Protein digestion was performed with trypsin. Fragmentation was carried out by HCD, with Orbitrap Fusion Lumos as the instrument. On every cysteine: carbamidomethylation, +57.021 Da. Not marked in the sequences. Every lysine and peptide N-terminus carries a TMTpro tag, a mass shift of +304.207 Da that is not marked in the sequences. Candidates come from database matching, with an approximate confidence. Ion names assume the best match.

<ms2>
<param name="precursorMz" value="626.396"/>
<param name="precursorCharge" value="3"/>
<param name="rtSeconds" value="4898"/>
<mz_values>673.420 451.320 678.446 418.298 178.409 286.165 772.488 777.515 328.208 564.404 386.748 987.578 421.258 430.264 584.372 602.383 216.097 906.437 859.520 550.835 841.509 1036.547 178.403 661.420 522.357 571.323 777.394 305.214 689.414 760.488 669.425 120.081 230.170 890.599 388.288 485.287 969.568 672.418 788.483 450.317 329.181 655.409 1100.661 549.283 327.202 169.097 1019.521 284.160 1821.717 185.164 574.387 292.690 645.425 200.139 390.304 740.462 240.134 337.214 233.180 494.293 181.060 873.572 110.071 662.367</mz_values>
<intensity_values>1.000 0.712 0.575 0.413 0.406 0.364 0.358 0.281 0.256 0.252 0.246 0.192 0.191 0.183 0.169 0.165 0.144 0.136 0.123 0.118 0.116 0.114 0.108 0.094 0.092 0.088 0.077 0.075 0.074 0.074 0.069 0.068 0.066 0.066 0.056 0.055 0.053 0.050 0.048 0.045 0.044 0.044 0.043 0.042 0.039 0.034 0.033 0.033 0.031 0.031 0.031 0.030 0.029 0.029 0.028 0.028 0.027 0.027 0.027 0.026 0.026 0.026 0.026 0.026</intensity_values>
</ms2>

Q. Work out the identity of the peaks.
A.
451.320 → y1
564.404 → y2
678.446 → y3
777.515 → y4
890.599 → y5
418.298 → b1
602.383 → b3
673.420 → b4
772.488 → b5
859.520 → b6
987.578 → b7
1100.661 → b8
661.420 → y3-NH3
760.488 → y4-NH3
873.572 → y5-NH3
584.372 → b3-H2O
655.409 → b4-H2O
841.509 → b6-H2O
969.568 → b7-H2O
390.304 → a1
574.387 → a3
645.425 → a4
216.097 → internal SQ
327.202 → internal LVN
329.181 → internal SQL
305.214 → intact tag

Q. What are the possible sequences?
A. LPSAVSQLVNLK, confident